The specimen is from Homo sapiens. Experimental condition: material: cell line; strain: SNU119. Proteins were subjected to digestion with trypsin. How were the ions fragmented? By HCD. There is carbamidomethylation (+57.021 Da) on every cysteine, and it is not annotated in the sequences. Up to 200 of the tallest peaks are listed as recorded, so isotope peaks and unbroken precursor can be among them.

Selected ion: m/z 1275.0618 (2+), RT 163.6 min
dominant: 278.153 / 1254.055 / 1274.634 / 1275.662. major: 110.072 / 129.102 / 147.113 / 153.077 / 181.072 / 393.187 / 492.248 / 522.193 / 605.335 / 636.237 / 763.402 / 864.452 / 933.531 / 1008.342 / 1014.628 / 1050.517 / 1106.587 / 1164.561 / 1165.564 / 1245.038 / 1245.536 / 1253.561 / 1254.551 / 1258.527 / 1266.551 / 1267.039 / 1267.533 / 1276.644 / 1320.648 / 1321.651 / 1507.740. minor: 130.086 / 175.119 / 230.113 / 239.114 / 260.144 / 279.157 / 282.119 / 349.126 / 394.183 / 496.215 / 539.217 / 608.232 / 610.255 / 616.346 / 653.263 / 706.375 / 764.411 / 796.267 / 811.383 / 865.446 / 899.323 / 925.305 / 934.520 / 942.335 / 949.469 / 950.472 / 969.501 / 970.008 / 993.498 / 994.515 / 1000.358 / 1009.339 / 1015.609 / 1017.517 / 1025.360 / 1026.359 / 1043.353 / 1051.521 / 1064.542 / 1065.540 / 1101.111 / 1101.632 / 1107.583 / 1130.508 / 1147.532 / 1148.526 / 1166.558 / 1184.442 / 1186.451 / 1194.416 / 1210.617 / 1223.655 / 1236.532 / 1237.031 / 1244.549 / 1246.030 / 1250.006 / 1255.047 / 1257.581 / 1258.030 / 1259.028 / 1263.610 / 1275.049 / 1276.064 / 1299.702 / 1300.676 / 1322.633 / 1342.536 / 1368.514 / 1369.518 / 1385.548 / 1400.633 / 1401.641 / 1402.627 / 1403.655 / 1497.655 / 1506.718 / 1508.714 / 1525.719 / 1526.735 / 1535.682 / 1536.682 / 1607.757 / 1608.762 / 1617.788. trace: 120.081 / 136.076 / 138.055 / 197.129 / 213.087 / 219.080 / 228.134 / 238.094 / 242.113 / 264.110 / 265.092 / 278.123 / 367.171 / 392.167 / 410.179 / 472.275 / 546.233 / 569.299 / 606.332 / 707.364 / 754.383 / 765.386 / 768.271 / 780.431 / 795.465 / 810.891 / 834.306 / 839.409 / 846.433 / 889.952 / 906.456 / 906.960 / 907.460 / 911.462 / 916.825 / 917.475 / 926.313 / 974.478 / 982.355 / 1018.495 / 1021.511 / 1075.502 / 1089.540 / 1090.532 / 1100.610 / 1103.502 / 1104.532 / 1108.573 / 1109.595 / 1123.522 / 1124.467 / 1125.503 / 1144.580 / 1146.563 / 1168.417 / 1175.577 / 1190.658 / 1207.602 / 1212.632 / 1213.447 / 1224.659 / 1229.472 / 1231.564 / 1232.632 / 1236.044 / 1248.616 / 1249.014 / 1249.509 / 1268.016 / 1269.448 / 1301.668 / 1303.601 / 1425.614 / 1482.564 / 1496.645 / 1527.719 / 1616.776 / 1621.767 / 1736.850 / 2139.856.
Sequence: (carb)-HTQENCETWGVNGETGTLVDMK
Chance of being right: 0.99
Modifications: carbamylation on the N-terminus
Calculated mass: 2548.0959 Da
Error: +5.2 ppm
Cleavages seen: 21 of 21
From protein: T-complex protein 1 subunit gamma (CCT3, P49368)
Order taken from the database: none
Peak assignments: 110.072 (imm. H); 129.102 (y1-H2O); 130.086 (y1-NH3); 147.113 (y1); 153.077 (a1); 181.072 (b1); 230.113 (internal-TQ); 260.144 (y2-H2O); 264.110 (b2-H2O); 278.153 (y2); 279.157 (y2 isotope); 282.119 (b2); 392.167 (b3-H2O); 393.187 (y3); 410.179 (b3); 492.248 (y4); 522.193 (b4-NH3); 539.217 (b4); 605.335 (y5); 636.237 (b5-NH3); 653.263 (b5); 706.375 (y6); 763.402 (y7); 764.411 (y7 isotope); 796.267 (b6-NH3); 846.433 (y8-H2O); 864.452 (y8); 925.305 (b7-NH3); 926.313 (b7-NH3 isotope); 942.335 (b7); 993.498 (y9); 1025.360 (b8-H2O); 1026.359 (b8-NH3); 1050.517 (y10); 1051.521 (y10 isotope); 1125.503 (y20-H2O 2+); 1146.563 (y11-H2O); 1147.532 (y11-NH3); 1148.526 (y11-NH3 isotope); 1164.561 (y11); 1165.564 (y11 isotope); 1166.558 (y11 2nd isotope); 1229.472 (b9); 1263.610 (y12); 1266.551 (p-NH3 2+); 1269.448 (b10-NH3); 1275.049 (p 2+); 1303.601 (y13-NH3); 1320.648 (y13); 1321.651 (y13 isotope); 1368.514 (b11-NH3); 1369.518 (b11-NH3 isotope); 1385.548 (b11); 1482.564 (b12-NH3); 1506.718 (y14); 1607.757 (y15); 1608.762 (y15 isotope); 1736.850 (y16)